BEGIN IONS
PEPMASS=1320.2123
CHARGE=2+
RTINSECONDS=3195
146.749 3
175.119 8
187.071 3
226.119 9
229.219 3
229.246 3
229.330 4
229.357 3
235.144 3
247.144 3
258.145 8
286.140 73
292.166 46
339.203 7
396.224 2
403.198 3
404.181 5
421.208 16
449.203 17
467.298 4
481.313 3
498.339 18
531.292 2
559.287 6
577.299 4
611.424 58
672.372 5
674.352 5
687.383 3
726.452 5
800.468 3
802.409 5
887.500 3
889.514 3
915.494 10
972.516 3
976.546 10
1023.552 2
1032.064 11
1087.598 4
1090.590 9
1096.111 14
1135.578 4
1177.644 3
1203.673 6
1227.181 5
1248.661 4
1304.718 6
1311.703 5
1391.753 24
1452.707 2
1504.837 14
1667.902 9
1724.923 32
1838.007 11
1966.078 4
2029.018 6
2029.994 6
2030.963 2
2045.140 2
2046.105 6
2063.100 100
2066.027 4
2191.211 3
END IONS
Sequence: ADVYKPQLGYISTLNSYDLPILR
Probability correct: 99%
Mods: none | Calculated monoisotopic mass: 2638.4007 Da | Precursor error: +3.6 ppm | Bond coverage: 19 of 22 | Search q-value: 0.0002 | Residues whose order the peaks leave open: A1-D2, P20-L22
Matched peaks:
286.140,b3
611.424,y5
292.166,int(YK)
1724.923,y15
1391.753,y12
498.339,y4
449.203,b4
421.208,a4
1096.111,y19(2+)
1504.837,y13
1838.007,y16
1032.064,y18(2+)
976.546,y8
915.494,b8
226.119,int(PQ)
1090.590,y9
1667.902,y14
258.145,a3
175.119,y1
339.203,int(PQL)
559.287,b5-18
1304.718,y11
2046.105,y18-17
1203.673,y10
1227.181,y21(2+)
802.409,b7
672.372,int(PQLGYI)
1311.703,p-17(2+)
674.352,b6
726.452,y6
467.298,int(KPQL)
1248.661,b11
577.299,b5
1135.578,b10
1966.078,y17
1087.598,y19-17(2+)
887.500,a8
889.514,y7
2191.211,y19
1177.644,y20(2+)
481.313,y4-17
187.071,b2
972.516,b9
1023.552,y18-17(2+)
396.224,int(PQLG)

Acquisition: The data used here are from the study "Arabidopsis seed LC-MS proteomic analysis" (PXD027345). Species sampled: Arabidopsis thaliana. The study follows total protein levels in Arabidopsis seeds at five physiological stages of germination: dry seed and 6, 26, 48 and 72 hours after imbibition, each in three biological replicates. The proteome was compared with total and polysome-associated mRNA from the same extracts to test whether changes in polysome association precede changes in protein abundance. Conditions of this sample: strain: Columbia-0; material: germinating seeds; genotype: wild type; extract: total protein, chloroform/methanol precipitation, tryptic digest. The enzyme used for digestion was trypsin. Precursors were fragmented using HCD; instrument: Q Exactive HF.